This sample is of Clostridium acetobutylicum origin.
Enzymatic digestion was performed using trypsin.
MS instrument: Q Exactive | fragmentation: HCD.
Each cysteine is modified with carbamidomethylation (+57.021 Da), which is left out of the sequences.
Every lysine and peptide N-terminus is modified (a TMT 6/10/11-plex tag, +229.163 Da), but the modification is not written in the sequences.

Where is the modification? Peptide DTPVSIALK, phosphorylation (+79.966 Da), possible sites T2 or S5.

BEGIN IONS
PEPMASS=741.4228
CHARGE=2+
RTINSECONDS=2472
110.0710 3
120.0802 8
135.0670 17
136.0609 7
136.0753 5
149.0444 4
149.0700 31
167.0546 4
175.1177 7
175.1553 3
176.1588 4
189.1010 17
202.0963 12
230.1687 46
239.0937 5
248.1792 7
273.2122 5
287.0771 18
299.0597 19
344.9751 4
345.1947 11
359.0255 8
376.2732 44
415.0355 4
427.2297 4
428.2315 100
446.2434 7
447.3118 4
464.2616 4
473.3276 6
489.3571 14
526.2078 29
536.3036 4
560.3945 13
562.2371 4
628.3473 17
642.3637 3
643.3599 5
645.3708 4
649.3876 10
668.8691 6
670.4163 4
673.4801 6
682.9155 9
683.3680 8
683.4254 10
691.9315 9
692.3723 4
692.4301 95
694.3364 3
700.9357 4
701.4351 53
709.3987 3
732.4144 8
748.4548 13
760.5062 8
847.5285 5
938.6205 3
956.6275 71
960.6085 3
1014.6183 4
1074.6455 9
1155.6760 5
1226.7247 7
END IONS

The modification is assigned to T2: DT[Phospho]PVSIALK. b(2) at 526.2078, y(5) at 760.5062 and y(7) at 956.6275 can be matched with the modification on T2, but not with it on S5.

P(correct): 99%
Annotation:
230.1687 cleaved tag
345.1947 b(1)
376.2732 y(1)
428.2315 b(2)-H3PO4
489.3571 y(2)
526.2078 b(2)
560.3945 y(3)
673.4801 y(4)
692.4301 p-H3PO4^2
732.4144 p-H2O^2
760.5062 y(5)
938.6205 y(7)-H2O
956.6275 y(7)